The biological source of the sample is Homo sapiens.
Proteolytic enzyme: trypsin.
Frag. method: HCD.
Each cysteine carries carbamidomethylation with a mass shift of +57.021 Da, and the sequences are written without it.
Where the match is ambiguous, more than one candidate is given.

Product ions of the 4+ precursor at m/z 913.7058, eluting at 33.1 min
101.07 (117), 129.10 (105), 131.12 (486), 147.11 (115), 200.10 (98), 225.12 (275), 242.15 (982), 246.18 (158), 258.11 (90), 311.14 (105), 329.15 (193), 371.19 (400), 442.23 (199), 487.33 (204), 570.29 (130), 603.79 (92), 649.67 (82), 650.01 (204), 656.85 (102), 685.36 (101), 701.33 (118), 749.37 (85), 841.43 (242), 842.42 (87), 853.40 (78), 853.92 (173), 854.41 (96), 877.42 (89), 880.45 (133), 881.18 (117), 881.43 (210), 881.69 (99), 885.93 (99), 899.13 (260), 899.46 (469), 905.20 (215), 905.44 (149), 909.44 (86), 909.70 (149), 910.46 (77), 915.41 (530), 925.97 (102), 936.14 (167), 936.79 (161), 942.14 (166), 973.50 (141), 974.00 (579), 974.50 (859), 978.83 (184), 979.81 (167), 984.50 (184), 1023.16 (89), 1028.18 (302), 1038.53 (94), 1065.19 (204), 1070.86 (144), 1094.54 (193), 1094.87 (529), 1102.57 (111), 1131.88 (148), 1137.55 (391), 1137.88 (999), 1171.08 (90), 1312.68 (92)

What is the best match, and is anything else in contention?
LQEAQMQQGPEAHKEPPAPSQGPGGKQNEDLQVK, confident, 99%

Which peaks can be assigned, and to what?
y1 147.11; y2 246.18; y4 487.33; y8 973.50; y12 1312.68; y12++ 656.85; y13++ 685.36; y16++ 841.43; y19++ 974.00; y19+++ 649.67; y20++ 1038.53; y21++ 1102.57; y26+++ 899.13; y28+++ 984.50; y29+++ 1028.18; y30+++ 1070.86; y31+++ 1094.54; y32+++ 1137.55; b2 242.15; b3 371.19; b4 442.23; b5 570.29; b6 701.33; b15++ 853.40; y1-H2O 129.10; b2-NH3 225.12; parent-NH3++++ 909.44; AQ internal 200.10; QE internal 258.11; QEA-H2O internal 311.14; QEA internal 329.15; immonium Q 101.07; y26+++ iso1 899.46; parent-NH3++++ iso1 909.70; y19++ iso1 974.50; y32+++ iso1 1137.88

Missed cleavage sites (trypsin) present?
No cut occurred after K14 and K26, so the count is 2.

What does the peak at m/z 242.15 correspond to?
The peak at m/z 242.15 belongs to b2, i.e. the first 2 residues (LQ), charge 1+.